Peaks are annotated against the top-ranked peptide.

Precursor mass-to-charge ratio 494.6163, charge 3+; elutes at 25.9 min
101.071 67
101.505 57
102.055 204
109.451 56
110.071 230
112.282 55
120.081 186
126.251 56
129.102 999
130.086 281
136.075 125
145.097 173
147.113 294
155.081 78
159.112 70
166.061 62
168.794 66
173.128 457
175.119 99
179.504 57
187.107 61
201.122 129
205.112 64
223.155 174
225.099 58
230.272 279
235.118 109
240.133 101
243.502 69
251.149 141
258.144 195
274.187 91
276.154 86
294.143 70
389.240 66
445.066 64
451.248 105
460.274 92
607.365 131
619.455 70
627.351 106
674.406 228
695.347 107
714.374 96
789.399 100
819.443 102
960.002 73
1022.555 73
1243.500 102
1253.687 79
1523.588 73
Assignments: immonium Q (101.071), immonium E (102.055), immonium H (110.071), y1-H2O (129.102), y1-NH3 (130.086), a2 (145.097), y1 (147.113), b2-H2O (155.081), y2-H2O (258.144), y2 (276.154), y3 (389.240), y4 (460.274), y6 (674.406), b6 (695.347), b9 (1022.555)
Suggested sequence: ATEKQHITLALEK
Certainty: near certain
Modified residues: none
Theoretical neutral mass: 1480.8249 Da
Precursor mass error: +1.4 ppm
Source protein: MICOS complex subunit MIC60 (IMMT, Q16891)
Species: Homo sapiens
Stretches of unproven order: A1-H6, T8-L9

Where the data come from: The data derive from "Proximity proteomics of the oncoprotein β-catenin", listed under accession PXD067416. The sample originates from Homo sapiens. Sample details: strain: HEK293T; material: cells, streptavidin pull-down of biotinylated proteins; treatment: biotin; dose: 500 µM biotin; time: 3 h biotin labelling; medium: DMEM with 10% fetal bovine serum. The peptides come from proteins digested with trypsin. The mass spectrometer used was LTQ Orbitrap Velos, with HCD as the fragmentation method.